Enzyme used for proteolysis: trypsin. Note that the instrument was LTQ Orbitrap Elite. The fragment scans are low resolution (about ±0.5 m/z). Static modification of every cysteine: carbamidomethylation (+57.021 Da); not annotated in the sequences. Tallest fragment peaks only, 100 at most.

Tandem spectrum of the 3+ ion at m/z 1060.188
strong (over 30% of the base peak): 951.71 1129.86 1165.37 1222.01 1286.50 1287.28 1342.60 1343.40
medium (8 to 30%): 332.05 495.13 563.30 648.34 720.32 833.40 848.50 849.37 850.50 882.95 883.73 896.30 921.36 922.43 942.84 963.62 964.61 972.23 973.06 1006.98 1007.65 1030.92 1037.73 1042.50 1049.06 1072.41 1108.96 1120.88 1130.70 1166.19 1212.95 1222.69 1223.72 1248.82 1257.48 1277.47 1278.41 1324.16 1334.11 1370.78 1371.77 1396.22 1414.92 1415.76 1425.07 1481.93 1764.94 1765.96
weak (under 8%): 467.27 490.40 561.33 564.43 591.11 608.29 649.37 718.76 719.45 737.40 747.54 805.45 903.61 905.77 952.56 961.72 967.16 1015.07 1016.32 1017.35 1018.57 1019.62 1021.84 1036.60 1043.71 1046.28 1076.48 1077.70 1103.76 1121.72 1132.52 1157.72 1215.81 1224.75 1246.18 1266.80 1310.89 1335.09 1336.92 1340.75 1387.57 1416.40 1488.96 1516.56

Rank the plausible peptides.
CGNYIELADLQHPPSIFFLDTVSATGQGK
How sure: 0.99

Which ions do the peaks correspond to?
490.40 → y5
561.33 → y6
648.34 → y7
747.54 → y8
963.62 → y10
1076.48 → y11
1370.78 → y13
1764.94 → y17
882.95 → y17++
951.71 → y18++
1072.41 → y20++
1129.86 → y21++
1165.37 → y22++
1222.01 → y23++
1286.50 → y24++
1342.60 → y25++
495.13 → b4
608.29 → b5
737.40 → b6
850.50 → b7
921.36 → b8
1036.60 → b9
1414.92 → b12
1108.96 → b19++
1120.88 → y21-H2O++
1212.95 → y23-H2O++
719.45 → b6-H2O
720.32 → b6-NH3
833.40 → b7-NH3
903.61 → b8-H2O
1132.52 → b10-NH3
1257.48 → b22-H2O++
467.27 → a4
332.05 → b3 or y3
848.50 → y9 or b15++
1277.47 → b11 or y24-H2O++
649.37 → y7 iso1
964.61 → y10 iso1
1371.77 → y13 iso1
1415.76 → b12 iso1
1765.96 → y17 iso1

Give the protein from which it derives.
Uncharacterized protein (Tb11.01.6620, Q381T7), residues 206 to 234.

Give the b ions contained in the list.
b4, b5, b6, b7, b8, b9, b12 and b19.

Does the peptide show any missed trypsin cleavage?
No site was missed.